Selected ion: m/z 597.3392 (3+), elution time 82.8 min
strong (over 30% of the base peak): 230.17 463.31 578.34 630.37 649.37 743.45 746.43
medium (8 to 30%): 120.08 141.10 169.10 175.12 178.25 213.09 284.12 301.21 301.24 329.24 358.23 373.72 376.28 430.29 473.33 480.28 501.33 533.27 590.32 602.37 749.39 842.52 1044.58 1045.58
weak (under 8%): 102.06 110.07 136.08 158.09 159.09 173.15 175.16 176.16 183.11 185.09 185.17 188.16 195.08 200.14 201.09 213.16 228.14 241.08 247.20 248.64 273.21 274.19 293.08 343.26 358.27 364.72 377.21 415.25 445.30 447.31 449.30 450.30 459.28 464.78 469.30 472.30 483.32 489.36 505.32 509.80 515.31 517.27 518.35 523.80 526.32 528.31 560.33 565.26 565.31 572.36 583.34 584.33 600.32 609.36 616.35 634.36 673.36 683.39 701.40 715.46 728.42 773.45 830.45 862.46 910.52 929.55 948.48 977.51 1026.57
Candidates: {"(+229.16)-VTAELVSDPADSK(+229.16)": "99%"}
Modifications: a TMT 6/10/11-plex tag on the N-terminus and a TMT 6/10/11-plex tag on K13 | Formula: C72[13C]8H134N16[15N]2O27 | Theoretical neutral mass: 1788.9875 Da | Precursor error: +4.6 ppm | Matched intensity: 68% | Measured neutral mass: 1788.996 Da | Termini: one end was not made by the enzyme
Fragment annotation:
  376.28 y1 +K(+229.16)
  463.31 y2 +S
  578.34 y3 +D
  649.37 y4 +A
  746.43 y5 +P
  373.72 y5^2+
  948.48 y7 +SD
  329.24 b1 +(+229.16)-V
  430.29 b2 +T
  501.33 b3 +A
  630.37 b4 +E
  743.45 b5 +L
  842.52 b6 +V
  929.55 b7 +S
  1044.58 b8 +D
  358.27 y1-H2O
  445.30 y2-H2O
  560.33 y3-H2O
  728.42 y5-H2O
  483.32 b3-H2O
  1026.57 b8-H2O
  301.24 a1
  473.33 a3
  602.37 a4
  715.46 a5
  141.10 int. PA-CO
  169.10 int. PA
  185.09 int. DP-CO
  185.17 int. LV-CO
  201.09 int. AE
  213.09 int. DP
  213.16 int. LV
  284.12 int. DPA
  102.06 imm E
  230.17 cleaved tag
  1045.58 b8 13C

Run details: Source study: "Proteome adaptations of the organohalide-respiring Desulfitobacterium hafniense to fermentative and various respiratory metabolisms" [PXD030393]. Species sampled: Desulfitobacterium hafniense DCB-2. Proteins were digested with trypsin. The measurements used Orbitrap Fusion Lumos as the mass spectrometer and HCD for fragmentation.